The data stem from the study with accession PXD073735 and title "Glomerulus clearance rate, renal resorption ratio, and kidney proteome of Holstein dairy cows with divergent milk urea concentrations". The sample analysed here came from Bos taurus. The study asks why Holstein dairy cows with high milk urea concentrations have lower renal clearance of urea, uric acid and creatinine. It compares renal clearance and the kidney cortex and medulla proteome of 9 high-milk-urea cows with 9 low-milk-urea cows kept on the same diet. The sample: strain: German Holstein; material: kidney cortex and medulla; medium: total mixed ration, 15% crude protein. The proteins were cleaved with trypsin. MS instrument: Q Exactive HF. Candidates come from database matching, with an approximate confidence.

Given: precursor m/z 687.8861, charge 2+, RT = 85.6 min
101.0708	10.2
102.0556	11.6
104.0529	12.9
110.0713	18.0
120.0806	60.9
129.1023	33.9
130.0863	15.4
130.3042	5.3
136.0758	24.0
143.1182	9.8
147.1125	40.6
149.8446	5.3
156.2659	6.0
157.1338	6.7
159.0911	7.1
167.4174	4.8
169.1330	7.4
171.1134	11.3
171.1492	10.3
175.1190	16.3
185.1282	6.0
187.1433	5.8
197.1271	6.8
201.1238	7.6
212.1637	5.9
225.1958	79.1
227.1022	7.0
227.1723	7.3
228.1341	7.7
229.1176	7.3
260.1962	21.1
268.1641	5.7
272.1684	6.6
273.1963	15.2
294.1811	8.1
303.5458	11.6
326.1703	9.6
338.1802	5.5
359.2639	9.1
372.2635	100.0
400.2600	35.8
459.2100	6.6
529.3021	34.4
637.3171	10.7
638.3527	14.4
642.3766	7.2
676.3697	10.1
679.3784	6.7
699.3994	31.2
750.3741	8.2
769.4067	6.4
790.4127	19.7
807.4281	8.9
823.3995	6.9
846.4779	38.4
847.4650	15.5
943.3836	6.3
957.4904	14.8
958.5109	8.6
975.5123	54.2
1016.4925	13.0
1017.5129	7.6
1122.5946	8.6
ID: VAMRALGFEPRK 99%
Mods: none
Mass error: -1.8 ppm
Bond coverage: 7 of 11
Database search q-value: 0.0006
Precursor neutral mass: 1373.758 Da
Residues whose order the peaks leave open: M3-L6, P10-R11
Fragment assignments:
102.0556: imm(E)
104.0529: imm(M)
120.0806: imm(F)
129.1023: y1-H2O
130.0863: y1-NH3
143.1182: a2
147.1125: y1
171.1134: b2
400.2600: y3
529.3021: y4
638.3527: y11++
642.3766: b6
676.3697: y5
679.3784: parent-NH3++
699.3994: b7
846.4779: b8
957.4904: b9-H2O
975.5123: b9